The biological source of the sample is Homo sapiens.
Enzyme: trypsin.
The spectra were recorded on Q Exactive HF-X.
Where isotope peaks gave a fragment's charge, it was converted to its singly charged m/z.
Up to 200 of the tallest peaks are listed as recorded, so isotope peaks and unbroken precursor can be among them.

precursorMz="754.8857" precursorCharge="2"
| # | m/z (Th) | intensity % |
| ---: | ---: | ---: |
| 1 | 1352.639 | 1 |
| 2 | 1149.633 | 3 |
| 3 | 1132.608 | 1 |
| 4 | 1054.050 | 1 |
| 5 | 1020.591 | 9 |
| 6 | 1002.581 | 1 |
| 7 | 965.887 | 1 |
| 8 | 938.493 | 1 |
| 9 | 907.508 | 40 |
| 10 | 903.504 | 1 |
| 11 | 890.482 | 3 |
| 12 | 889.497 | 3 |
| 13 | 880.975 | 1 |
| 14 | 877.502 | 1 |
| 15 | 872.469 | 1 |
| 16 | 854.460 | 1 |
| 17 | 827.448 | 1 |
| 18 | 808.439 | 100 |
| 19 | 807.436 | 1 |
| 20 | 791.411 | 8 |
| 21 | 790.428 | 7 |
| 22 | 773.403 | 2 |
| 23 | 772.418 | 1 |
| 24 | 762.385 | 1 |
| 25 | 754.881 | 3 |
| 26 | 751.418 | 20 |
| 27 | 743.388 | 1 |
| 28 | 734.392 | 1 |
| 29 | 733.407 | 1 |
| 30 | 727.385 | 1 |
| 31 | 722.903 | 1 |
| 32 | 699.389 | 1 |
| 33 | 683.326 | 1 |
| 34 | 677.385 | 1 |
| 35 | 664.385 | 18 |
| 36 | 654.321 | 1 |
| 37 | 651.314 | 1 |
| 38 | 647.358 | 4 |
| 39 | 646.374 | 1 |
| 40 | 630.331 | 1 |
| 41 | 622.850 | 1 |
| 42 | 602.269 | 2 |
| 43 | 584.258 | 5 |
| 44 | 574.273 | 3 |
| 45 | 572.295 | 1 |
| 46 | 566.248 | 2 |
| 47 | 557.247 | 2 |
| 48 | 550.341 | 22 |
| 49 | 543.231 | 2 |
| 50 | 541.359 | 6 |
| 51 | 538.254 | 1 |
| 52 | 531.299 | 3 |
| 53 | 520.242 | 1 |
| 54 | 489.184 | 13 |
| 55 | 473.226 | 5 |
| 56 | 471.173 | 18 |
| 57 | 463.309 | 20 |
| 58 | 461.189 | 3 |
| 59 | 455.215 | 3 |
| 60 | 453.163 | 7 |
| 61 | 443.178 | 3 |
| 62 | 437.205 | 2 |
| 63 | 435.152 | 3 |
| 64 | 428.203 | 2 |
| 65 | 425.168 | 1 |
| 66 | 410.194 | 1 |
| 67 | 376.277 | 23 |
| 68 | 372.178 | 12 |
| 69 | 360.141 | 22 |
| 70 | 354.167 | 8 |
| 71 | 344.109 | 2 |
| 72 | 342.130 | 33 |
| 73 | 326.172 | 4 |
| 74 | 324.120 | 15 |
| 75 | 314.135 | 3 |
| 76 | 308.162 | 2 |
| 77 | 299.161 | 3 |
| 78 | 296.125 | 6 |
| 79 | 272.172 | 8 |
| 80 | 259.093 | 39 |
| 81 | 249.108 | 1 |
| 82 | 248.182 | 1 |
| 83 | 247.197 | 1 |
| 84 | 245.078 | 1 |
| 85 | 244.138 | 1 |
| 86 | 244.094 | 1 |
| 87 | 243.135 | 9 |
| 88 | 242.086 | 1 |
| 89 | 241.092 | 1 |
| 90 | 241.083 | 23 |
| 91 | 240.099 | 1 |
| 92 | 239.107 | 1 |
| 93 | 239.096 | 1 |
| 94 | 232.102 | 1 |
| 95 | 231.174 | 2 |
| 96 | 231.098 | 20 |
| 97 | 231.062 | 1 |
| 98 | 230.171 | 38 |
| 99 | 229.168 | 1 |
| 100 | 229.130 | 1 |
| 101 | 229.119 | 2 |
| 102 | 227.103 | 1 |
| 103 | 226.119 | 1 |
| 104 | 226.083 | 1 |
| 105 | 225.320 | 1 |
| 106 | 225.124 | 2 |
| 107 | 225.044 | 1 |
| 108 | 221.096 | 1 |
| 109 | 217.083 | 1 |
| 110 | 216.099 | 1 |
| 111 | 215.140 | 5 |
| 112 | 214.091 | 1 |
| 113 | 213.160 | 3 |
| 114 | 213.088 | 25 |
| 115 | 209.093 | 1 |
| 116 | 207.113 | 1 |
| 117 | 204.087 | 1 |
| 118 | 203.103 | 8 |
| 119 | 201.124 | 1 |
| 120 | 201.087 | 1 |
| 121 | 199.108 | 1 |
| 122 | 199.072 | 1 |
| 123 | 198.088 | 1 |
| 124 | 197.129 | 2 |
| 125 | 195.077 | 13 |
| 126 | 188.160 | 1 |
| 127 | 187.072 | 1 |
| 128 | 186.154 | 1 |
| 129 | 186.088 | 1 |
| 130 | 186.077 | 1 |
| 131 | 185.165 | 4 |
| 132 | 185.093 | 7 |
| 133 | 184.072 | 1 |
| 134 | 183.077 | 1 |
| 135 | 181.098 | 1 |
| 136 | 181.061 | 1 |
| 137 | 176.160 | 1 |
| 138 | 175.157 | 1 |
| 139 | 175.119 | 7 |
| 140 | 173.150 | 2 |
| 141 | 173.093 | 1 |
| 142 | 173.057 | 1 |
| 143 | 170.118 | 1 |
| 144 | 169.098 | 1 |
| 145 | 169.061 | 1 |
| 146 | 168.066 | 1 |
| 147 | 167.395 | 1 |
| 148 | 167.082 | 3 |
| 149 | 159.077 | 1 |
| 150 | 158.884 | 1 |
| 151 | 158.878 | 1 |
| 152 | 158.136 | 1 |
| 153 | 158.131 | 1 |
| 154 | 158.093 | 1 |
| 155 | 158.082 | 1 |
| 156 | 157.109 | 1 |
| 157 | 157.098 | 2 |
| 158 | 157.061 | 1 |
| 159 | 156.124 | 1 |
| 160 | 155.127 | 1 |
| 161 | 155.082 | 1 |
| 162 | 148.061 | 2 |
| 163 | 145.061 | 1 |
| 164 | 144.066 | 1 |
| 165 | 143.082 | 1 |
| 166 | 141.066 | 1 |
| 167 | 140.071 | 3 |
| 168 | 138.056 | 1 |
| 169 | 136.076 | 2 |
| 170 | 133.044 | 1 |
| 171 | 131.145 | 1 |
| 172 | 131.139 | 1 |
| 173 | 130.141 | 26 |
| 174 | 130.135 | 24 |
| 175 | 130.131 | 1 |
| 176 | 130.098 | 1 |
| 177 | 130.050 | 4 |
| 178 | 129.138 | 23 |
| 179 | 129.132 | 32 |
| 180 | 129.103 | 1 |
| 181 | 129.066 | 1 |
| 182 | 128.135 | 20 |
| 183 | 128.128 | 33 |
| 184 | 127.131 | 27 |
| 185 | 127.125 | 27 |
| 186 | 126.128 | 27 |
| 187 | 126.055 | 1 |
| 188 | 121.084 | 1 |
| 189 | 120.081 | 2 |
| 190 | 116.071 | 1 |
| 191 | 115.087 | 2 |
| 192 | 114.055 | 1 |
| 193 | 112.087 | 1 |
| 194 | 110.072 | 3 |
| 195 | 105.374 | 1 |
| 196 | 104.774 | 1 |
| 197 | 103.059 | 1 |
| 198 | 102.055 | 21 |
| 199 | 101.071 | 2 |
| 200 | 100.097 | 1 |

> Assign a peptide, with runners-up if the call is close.
ETEELVGSNSSK[+229.1629]
Confidence in the match: 0.99

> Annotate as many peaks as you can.
102.055 -> a1, 103.059 -> a1 13C, 126.128 -> tag reporter, 127.125 -> tag reporter, 127.131 -> tag reporter, 128.128 -> tag reporter, 128.135 -> tag reporter, 129.103 -> internal VG-CO, 129.132 -> tag reporter, 129.138 -> tag reporter, 130.131 -> tag reporter, 130.135 -> tag reporter, 130.141 -> tag reporter, 131.139 -> tag reporter, 131.145 -> tag reporter, 145.061 -> internal GS, 157.098 -> internal VG, 185.165 -> internal LV-CO, 203.103 -> a2, 213.088 -> b2-H2O, 213.160 -> internal LV, 214.091 -> b2-H2O 13C, 215.140 -> internal EL-CO, 225.124 -> internal EL-H2O, 230.171 -> cleaved tag, 231.098 -> b2, 231.174 -> cleaved tag 13C, 232.102 -> b2 13C, 241.083 -> internal EE-H2O, 242.086 -> internal EE-H2O 13C, 243.135 -> internal EL, 244.138 -> internal EL 13C, 259.093 -> internal EE, 342.130 -> b3-H2O, 354.167 -> internal EEL-H2O, 360.141 -> b3, 372.178 -> internal EEL, 376.277 -> y1, 461.189 -> a4, 463.309 -> y2, 471.173 -> b4-H2O, 473.226 -> internal TEEL, 489.184 -> b4, 550.341 -> y3, 574.273 -> a5, 584.258 -> b5-H2O, 602.269 -> b5, 646.374 -> y4-H2O, 647.358 -> y4-NH3, 664.385 -> y4, 683.326 -> b6-H2O, 733.407 -> y5-H2O, 734.392 -> y5-NH3, 751.418 -> y5, 790.428 -> y6-H2O, 791.411 -> y6-NH3, 808.439 -> y6, 889.497 -> y7-H2O, 890.482 -> y7-NH3, 907.508 -> y7, 1002.581 -> y8-H2O, 1020.591 -> y8, 1132.608 -> y9-NH3, 1149.633 -> y9

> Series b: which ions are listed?
b2, b3, b4 and b5.

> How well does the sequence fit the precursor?
The expected m/z is 754.8857, making the error 0.0 ppm.

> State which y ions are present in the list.
y1, y2, y3, y4, y5, y6, y7, y8 and y9.

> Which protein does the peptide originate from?
Serine/threonine-protein phosphatase 4 regulatory subunit 2 (PPP4R2, Q9NY27), residues 379 to 390.